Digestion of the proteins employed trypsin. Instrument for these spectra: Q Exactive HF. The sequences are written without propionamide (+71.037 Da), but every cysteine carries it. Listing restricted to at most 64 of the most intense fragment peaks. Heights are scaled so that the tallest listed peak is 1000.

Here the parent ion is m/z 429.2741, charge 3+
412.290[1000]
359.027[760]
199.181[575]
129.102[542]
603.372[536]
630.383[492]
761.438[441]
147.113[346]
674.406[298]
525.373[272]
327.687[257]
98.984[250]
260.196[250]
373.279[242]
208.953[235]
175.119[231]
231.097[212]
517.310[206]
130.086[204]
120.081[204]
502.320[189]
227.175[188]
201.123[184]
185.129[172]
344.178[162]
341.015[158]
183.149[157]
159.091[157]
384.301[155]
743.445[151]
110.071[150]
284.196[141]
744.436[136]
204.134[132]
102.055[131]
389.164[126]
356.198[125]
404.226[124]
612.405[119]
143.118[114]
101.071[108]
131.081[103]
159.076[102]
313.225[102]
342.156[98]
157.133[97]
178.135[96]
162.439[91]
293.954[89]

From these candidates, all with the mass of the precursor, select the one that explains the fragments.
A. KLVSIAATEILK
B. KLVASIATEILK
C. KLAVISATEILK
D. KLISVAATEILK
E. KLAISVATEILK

Chosen: C (KLAVISATEILK). b and y ions matched: 7 for A, 8 for B, 11 for C, 8 for D and 8 for E.

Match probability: 99%
Peaks accounted for: 412.290 b4 | 129.102 y1-H2O | 603.372 y5 | 761.438 y7 | 147.113 y1 | 674.406 y6 | 525.373 b5 | 260.196 y2 | 373.279 y3 | 130.086 y1-NH3 | 502.320 y4 | 344.178 internal TEI | 284.196 internal LAV | 102.055 E immonium | 389.164 internal SATE | 612.405 b6 | 313.225 b3